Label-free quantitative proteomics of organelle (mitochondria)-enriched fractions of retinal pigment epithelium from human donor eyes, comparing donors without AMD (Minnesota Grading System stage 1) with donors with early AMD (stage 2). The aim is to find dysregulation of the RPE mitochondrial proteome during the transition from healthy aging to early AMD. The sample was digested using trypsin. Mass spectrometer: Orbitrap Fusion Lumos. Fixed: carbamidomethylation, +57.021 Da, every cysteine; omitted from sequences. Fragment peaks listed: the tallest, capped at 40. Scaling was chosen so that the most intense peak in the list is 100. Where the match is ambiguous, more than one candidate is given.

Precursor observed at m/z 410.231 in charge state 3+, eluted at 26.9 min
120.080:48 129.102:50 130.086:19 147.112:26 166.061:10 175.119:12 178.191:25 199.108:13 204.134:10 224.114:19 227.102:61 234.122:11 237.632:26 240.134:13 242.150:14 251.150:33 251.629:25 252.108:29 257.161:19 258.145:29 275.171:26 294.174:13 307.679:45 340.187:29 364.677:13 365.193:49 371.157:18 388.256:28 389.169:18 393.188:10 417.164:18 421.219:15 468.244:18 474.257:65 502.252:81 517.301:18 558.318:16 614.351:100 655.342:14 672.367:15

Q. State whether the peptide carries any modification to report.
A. Nope.

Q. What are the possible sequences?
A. IHNHLPEIQK
Estimated confidence: very high
Runners-up: nothing close

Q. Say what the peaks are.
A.
| m/z | ion |
|---|---|
| 147.112 | y1 |
| 275.171 | y2 |
| 388.256 | y3 |
| 517.301 | y4 |
| 614.351 | y5 |
| 307.679 | y5(2+) |
| 251.150 | b2 |
| 365.193 | b3 |
| 502.252 | b4 |
| 251.629 | b4(2+) |
| 421.219 | b7(2+) |
| 129.102 | y1-18 |
| 130.086 | y1-17 |
| 257.161 | y2-18 |
| 258.145 | y2-17 |
| 474.257 | a4 |
| 199.108 | int PE-28 |
| 224.114 | int HN-28 |
| 227.102 | int PE |
| 242.150 | int IQ |
| 252.108 | int HN |
| 340.187 | int LPE |
| 389.169 | int HNH |
| 468.244 | int PEIQ |

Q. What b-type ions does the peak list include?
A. b2, b3, b4 and b7.

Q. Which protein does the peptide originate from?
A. Mitochondrial inner membrane protein OXA1L (OXA1L, Q15070), residues 169 to 178.